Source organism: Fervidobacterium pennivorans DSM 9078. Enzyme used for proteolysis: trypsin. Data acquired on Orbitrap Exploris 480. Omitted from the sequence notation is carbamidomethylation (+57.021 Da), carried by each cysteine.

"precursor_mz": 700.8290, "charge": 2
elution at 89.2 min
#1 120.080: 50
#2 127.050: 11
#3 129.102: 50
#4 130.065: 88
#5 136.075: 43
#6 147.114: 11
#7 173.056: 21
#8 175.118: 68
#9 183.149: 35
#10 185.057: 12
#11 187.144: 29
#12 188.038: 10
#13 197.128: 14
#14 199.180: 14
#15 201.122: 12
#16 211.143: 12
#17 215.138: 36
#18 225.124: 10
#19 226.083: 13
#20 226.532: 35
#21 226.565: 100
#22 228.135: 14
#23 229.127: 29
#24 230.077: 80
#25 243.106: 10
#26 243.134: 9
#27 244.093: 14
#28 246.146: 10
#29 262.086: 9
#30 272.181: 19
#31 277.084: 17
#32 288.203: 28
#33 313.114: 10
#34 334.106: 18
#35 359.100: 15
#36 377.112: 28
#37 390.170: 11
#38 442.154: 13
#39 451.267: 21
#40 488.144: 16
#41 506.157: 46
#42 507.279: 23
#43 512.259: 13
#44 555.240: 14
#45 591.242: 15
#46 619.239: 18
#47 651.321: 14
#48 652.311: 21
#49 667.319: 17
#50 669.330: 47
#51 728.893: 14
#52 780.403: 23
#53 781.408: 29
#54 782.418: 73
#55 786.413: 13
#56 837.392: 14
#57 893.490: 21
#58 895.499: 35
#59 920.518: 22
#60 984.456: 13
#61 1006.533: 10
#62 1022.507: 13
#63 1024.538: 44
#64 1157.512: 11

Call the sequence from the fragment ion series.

Precursor neutral mass is 1399.643 Da (m/z 700.8290, charge state 2+).

Start at 19.018 (water plus a proton) and follow the y series from the C-terminus:
y1 175.118: +156.100 = R
y2 288.203: +113.085 = L/I
y3 451.267: +163.064 = Y
y 669.330: +218.063 = possibly A + M(+15.99), or M + S
y 782.418: +113.088 = L/I
y 895.499: +113.081 = L/I
y 1024.538: +129.039 = E
The last y ion falls 376.11 short of MH+, which corresponds to an open gap

b series (read from the N-terminus; start 1.007, a proton):
b2 173.056: +172.049 = possibly D + G
b3 230.077: +57.021 = G
b4 377.112: +147.035 = M(+15.99)
b5 506.157: +129.045 = E
b6 619.239: +113.082 = L/I

Partial sequence: <172.049>GM[Oxidation]ELL<218.063>YLR. I and L are not distinguished.

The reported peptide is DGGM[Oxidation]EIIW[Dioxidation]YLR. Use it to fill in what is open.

172.049: DG, 172.048 by calculation
218.063: W[Dioxidation], 218.069 by calculation
The peptide's calculated mass is 1399.644 Da.

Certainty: probable, 90%
Marked peaks:
Imm-Y 136.075
b_2+ 173.056
y_1+ 175.118
b_3+ 230.077
int GGM[Oxidation] 262.086
y_2+ 288.203
b_4-CH4SO+ 313.114
int GM[Oxidation]E 334.106
b_4-H2O+ 359.100
b_4+ 377.112
int M[Oxidation]EI 390.170
b_5-CH4SO+ 442.154
y_3+ 451.267
b_5-H2O+ 488.144
b_5+ 506.157
b_6-CH4SO+ 555.240
a_6+ 591.242
b_6+ 619.239
y_4-H2O+ 651.321
y_4-NH3+ 652.311
y_4+ 669.330
y_5+ 782.418
y_6+ 895.499
y_7-H2O+ 1006.533
y_7+ 1024.538